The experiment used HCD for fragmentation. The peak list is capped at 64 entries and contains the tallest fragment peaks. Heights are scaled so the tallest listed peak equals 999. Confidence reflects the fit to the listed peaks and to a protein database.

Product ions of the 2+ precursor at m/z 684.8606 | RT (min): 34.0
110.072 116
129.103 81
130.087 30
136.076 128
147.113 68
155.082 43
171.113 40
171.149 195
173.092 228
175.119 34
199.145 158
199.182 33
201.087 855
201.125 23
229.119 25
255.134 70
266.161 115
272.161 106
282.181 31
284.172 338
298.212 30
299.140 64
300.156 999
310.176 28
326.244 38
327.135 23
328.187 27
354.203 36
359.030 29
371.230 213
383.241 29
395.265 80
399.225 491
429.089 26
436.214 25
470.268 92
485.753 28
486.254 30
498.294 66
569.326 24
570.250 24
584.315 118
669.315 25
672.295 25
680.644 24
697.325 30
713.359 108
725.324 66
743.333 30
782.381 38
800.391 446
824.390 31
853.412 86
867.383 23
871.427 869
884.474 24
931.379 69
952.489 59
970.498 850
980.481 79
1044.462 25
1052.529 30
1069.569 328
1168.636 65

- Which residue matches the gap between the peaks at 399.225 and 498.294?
  The difference is 99.069, which corresponds to valine (V), residue mass 99.068.

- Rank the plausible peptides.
  AEVVVASENSVHK - high, 99%

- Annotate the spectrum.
  110.072 (imm H), 129.103 (y(1)-H2O), 130.087 (y(1)-NH3), 147.113 (y(1)), 171.113 (internal-VA), 171.149 (internal-VV-CO), 173.092 (a(2)), 199.145 (internal-VV), 201.087 (b(2)), 201.125 (internal-EV-CO), 229.119 (internal-EV), 266.161 (y(2)-H2O), 272.161 (a(3)), 284.172 (y(2)), 298.212 (internal-VVV), 300.156 (b(3)), 310.176 (internal-EVV-H2O), 328.187 (internal-EVV), 371.230 (a(4)), 383.241 (y(3)), 399.225 (b(4)), 436.214 (y(8)++), 470.268 (y(4)), 485.753 (y(9)++), 486.254 (y(9)++ isotope), 498.294 (b(5)), 569.326 (b(6)), 584.315 (y(5)), 713.359 (y(6)), 782.381 (y(7)-H2O), 800.391 (y(7)), 853.412 (y(8)-H2O), 871.427 (y(8)), 952.489 (y(9)-H2O), 970.498 (y(9)), 1052.529 (y(10)-NH3), 1069.569 (y(10)), 1168.636 (y(11))

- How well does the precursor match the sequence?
  Calculated m/z: 684.8595; error: +1.6 ppm.

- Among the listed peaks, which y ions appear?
  y1, y2, y3, y4, y5, y6, y7, y8, y9, y10 and y11.

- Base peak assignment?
  m/z 300.156, ion b(3), the first 3 residues (AEV), charge 1+.

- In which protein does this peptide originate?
  Cleavage and polyadenylation specificity factor subunit 7 (CPSF7, Q8N684), residues 128 to 140.